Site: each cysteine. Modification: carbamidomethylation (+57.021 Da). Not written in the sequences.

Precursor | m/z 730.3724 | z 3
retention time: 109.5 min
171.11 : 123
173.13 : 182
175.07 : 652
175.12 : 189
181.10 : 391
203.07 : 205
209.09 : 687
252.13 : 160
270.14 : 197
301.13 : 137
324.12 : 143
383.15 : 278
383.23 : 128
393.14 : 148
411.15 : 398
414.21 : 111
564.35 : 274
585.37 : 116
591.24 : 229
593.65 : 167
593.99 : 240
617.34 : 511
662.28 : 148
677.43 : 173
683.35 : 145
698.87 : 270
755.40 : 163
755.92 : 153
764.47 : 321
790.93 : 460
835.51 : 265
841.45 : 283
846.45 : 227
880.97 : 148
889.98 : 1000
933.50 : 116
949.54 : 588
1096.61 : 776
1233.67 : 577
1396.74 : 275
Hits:
1) [-17.0265]-QPDSPTALYHFNASLYLLR [near certain, 99%]
PTMs: cyclisation to pyroglutamate on the N-terminus | Molecular formula: C102H149N25O29 | Intensity explained: 87% | Cleavages seen: 14 of 18 | Taxon: Homo sapiens | Precursor neutral mass: 2188.095 Da
Fragment annotation:
m/z 889.98: y15^2
m/z 1096.61: y9
m/z 209.09: b2
m/z 175.07: int. DS-CO
m/z 949.54: y8
m/z 1233.67: y10
m/z 617.34: y10^2
m/z 790.93: y13^2
m/z 411.15: b4
m/z 181.10: a2
m/z 764.47: y6
m/z 841.45: y14^2
m/z 383.15: a4
m/z 1396.74: y11
m/z 564.35: y4
m/z 698.87: y11^2
m/z 591.24: b6-H2O
m/z 203.07: int. DS
m/z 270.14: int. PTA
m/z 175.12: y1
m/z 677.43: y5
m/z 755.40: y12^2
m/z 252.13: int. PTA-H2O
m/z 662.28: b7-H2O
m/z 393.14: b4-H2O
m/z 880.97: y15-H2O^2
m/z 683.35: int. PTALYH
m/z 324.12: b3
m/z 301.13: int. YH
m/z 383.23: int. PTAL
m/z 933.50: y16^2
m/z 414.21: int. LYH

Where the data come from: Sampled organism(s): Homo sapiens. Conditions of this sample: method: label-free. The proteins were cleaved with trypsin. For these spectra the fragmentation method was HCD.